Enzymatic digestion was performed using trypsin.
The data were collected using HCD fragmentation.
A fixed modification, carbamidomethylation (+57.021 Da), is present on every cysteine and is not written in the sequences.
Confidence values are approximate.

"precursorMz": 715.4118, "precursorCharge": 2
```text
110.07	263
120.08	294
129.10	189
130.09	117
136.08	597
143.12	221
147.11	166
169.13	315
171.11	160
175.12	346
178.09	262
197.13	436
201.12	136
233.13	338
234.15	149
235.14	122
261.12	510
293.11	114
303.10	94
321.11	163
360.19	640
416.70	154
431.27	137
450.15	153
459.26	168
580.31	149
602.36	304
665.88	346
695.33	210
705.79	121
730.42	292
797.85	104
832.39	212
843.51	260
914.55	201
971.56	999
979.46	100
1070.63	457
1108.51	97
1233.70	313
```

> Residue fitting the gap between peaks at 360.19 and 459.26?
The residue matching the gap of 99.07 is valine (V), residue mass 99.07.

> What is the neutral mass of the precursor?
Neutral mass: 1428.809 Da; formula: (m/z − 1.00728) × 2.

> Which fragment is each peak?
y1 +R (175.12) | y6 (602.36) | y7 +Q (730.42) | y8 +L (843.51) | y9 +A (914.55) | y10 +G (971.56) | y11 +V (1070.63) | y12 +Y (1233.70) | y13^2 +P (665.88) | b2 +VP (197.13) | b3 +Y (360.19) | b4 +V (459.26) | a2 (169.13) | a4 (431.27) | int GL-CO (143.12) | int GL (171.11) | int TV (201.12) | int PY-CO (233.13) | int PY (261.12) | immonium Y (136.08)

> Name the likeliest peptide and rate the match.
VPYVGALQGGLTVR - almost certain, 99%